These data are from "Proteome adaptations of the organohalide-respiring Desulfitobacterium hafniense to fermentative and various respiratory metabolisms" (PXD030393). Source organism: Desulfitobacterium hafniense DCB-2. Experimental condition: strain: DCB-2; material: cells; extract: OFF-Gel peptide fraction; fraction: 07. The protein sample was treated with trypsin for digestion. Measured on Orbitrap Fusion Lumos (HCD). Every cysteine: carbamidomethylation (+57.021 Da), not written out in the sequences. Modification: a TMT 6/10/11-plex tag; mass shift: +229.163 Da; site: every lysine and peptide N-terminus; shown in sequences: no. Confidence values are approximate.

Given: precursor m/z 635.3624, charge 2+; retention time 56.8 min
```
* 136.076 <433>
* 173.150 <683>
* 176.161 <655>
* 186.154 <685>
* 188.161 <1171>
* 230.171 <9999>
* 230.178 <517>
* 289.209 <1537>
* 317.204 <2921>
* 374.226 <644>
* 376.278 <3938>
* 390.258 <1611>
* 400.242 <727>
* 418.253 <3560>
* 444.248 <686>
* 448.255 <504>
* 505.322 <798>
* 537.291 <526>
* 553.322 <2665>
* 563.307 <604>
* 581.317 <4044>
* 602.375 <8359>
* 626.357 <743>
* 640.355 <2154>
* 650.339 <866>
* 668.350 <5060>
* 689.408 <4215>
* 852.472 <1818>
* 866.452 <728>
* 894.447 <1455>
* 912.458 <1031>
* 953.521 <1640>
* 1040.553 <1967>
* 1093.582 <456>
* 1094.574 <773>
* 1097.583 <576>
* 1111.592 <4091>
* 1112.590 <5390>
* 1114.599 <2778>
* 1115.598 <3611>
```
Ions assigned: immonium Y = 136.076; tag ion = 230.171; a1 = 289.209; b1 = 317.204; y1 = 376.278; a2 = 390.258; b2-H2O = 400.242; b2 = 418.253; y2 = 505.322; a3 = 553.322; b3-H2O = 563.307; b3 = 581.317; y3 = 602.375; prec-H2O^2 = 626.357; a4 = 640.355; b4-H2O = 650.339; b4 = 668.350; y4 = 689.408; y5 = 852.472; a6 = 866.452; b6 = 894.447; y6 = 953.521
Suggested sequence: STYSPEK
Certainty: confident, 99%
Other contenders: none found
Modified residues: only the fixed ones; Chemical formula: C51[13C]8H94N10[15N]2O18; Calculated monoisotopic mass: 1268.7018 Da; Mass error: +6.6 ppm; Intensity explained: 69%; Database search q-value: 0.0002; From protein: Transcriptional regulator, GntR family (Dhaf_4635, B8FXN5); Position in protein: 209-215; Stretches of unproven order: none